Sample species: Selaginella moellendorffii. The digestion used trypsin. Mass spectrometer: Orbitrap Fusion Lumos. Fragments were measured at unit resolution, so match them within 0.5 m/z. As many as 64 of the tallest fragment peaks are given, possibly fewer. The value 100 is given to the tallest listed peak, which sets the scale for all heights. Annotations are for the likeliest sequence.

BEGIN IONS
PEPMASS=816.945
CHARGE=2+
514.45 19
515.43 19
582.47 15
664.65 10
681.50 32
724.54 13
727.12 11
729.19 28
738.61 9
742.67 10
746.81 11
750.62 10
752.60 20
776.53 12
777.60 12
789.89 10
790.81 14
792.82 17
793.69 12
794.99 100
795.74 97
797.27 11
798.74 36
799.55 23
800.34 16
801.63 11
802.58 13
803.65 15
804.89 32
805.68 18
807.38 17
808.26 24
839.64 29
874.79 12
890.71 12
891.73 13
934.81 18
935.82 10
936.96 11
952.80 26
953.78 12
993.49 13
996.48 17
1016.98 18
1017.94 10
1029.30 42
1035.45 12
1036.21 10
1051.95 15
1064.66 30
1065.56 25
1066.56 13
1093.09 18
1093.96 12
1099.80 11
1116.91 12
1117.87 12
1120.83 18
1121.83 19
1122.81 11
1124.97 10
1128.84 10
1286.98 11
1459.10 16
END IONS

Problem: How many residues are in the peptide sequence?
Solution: It has 15 residues.

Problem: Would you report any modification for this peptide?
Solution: Yes, as follows: oxidation on M12 and oxidation on M13.

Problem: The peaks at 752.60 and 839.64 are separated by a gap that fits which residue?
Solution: Between the peaks lies a gap of 87.04, matching serine (S), for which the residue mass is 87.03.

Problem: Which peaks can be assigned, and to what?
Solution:
582.47: y4
664.65: b7-NH3 or y5-NH3
681.50: y5 or b7
752.60: y6
777.60: b8-NH3
808.26: parent-H2O^2
839.64: y7
934.81: b10-H2O or y8-H2O
952.80: b10 or y8
1051.95: b11
1459.10: b14

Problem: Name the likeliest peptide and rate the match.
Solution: ANPTALLLSAVM(ox)M(ox)LR
Confidence in the match: confident, 99%
Close rivals: -